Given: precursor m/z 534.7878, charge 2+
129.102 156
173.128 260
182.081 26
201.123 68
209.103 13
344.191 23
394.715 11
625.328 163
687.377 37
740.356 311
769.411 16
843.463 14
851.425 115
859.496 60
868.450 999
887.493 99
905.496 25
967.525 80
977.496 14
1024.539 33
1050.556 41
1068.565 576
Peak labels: [(182.081, "y1"), (625.328, "y5"), (740.356, "y6"), (868.450, "y7"), (967.525, "y8"), (201.123, "b2"), (687.377, "b6"), (344.191, "b6++"), (394.715, "b7++"), (887.493, "b8"), (851.425, "y7-NH3"), (173.128, "a2"), (859.496, "a8"), (1068.565, "parent")]
Best match: TVKDSRTVY (0.99)
Modifications: none
Chemical formula: C46H77N13O16
Monoisotopic mass: 1067.5611 Da
Cleavages seen: 7 of 8
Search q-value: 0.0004
Protein match: T-complex protein 1 subunit beta (CCT2, P78371)
Residues: 400-408
Observed mass: 1067.561 Da
Residues the ladder does not order: S5-R6

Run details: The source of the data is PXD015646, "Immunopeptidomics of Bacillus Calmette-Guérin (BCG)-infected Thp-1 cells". Conditions of this sample: organism: Homo sapiens infected with Mycobacterium bovis BCG; strain: THP-1; material: macrophage-like cells (PMA-differentiated); treatment: infection with BCG-GFP; extract: HLA class I-bound peptides (W6/32 immunoprecipitation); fraction: pooled odd HPLC fractions. Protease treatment was omitted before the peptides were measured. Instrument used: Orbitrap Fusion Lumos.